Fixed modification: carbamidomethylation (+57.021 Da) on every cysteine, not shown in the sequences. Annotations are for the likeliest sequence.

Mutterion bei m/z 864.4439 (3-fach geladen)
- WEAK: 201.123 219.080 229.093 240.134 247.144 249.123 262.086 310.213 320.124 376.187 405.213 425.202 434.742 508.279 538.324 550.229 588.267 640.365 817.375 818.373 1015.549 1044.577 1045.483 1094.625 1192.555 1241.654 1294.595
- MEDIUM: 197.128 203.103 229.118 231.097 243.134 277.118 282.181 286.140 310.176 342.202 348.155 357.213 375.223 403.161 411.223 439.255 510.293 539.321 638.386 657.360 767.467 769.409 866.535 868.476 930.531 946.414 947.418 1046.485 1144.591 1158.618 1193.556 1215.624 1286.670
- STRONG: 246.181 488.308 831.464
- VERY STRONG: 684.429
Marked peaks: y2 (246.181) | y3 (375.223) | y4 (488.308) | y6 (684.429) | y7 (831.464) | y8 (930.531) | y9 (1044.577) | y10 (1158.618) | b2 (231.097) | b6 (640.365) | b7 (769.409) | b8 (868.476) | b8^2 (434.742) | b9 (1015.549) | b9^2 (508.279) | b10 (1144.591) | b11 (1215.624) | b12 (1286.670) | y3-18 (357.213) | y7-64 (767.467) | y8-64 (866.535) | y10-64 (1094.625) | y11-64 (1241.654) | a2 (203.103) | internal PV (197.128) | internal EV-28 (201.123) | internal AM[+15.9949] (219.080) | internal NN (229.093) | internal EV (229.118) | internal LE (243.134) | internal VF (247.144) | internal FE-28 (249.123) | internal M[+15.9949]N (262.086) | internal FE (277.118) | internal PAL (282.181) | internal PVL (310.213) | internal LEV (342.202) | internal FEA (348.155) | internal EVF (376.187) | internal PALE (411.223) | internal PVLE (439.255) | internal PALEV (510.293) | internal PVLEV (538.324) | internal PALEVF (657.360)
Match: TEKPALEVFEAAM[+15.9949]NNVM[+15.9949]PVLEVK
Probability correct: 99%
Runners-up: none
Theoretical neutral mass: 2590.3023 Da | Mass error: +2.9 ppm | Protein: Small ribosomal subunit protein uS7 (rpsG, C7GG89) | Protein's organism: Roseburia intestinalis | Order taken from the database: T1-E2, K3-L6, P18-V19, V22-K23

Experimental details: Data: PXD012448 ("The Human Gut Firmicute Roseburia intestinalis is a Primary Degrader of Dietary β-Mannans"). Sample origin: Roseburia intestinalis L1-82. Experimental condition: strain: L1-82; genome: PRJNA30005; medium: YCFA with 0.5% acetylated galactoglucomannan; time: mid-exponential phase. The digesting enzyme was trypsin. Instrument: Q Exactive; fragmentation: HCD.